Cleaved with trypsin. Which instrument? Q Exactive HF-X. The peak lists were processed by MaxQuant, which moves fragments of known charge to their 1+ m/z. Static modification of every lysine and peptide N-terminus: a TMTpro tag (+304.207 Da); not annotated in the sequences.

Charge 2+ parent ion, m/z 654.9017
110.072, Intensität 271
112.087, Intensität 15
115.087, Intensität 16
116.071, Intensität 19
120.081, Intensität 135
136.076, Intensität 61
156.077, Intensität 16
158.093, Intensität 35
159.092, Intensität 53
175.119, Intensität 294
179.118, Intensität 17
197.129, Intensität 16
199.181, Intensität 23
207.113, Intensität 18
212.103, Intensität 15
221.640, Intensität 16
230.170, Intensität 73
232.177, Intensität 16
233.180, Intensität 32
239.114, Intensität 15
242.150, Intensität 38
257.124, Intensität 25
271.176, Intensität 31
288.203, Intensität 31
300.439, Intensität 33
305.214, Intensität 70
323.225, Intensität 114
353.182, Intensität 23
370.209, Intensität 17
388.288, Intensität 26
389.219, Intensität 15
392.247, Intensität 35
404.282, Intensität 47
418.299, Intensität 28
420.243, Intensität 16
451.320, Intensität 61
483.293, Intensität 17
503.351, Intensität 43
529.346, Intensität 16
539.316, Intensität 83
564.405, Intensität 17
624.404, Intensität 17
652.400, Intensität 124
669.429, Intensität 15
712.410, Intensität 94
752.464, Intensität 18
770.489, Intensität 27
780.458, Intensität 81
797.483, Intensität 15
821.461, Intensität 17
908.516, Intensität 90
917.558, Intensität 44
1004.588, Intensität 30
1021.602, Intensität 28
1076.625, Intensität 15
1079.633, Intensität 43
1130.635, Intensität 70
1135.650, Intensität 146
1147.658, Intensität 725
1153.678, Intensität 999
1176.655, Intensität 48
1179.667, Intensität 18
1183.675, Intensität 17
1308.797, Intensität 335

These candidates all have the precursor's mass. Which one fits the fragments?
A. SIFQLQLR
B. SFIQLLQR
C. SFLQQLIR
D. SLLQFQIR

C
How many b and y ions match? 8 for A, 8 for B, 11 for C and 5 for D.

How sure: confident
Labelled peaks: 112.087 [Imm-R-NH3]; 120.081 [Imm-F]; 158.093 [y1-NH3]; 175.119 [y1]; 271.176 [y2-NH3]; 288.203 [y2]; 305.214 [whole tag]; 370.209 [internal-LQQ]; 389.219 [internal-FLQ]; 392.247 [b1]; 483.293 [internal-LQQL]; 529.346 [y4]; 539.316 [b2]; 624.404 [a3]; 652.400 [b3]; 752.464 [a4]; 770.489 [y6]; 780.458 [b4]; 908.516 [b5]; 917.558 [y7]; 1021.602 [b6]; 1308.797 [p]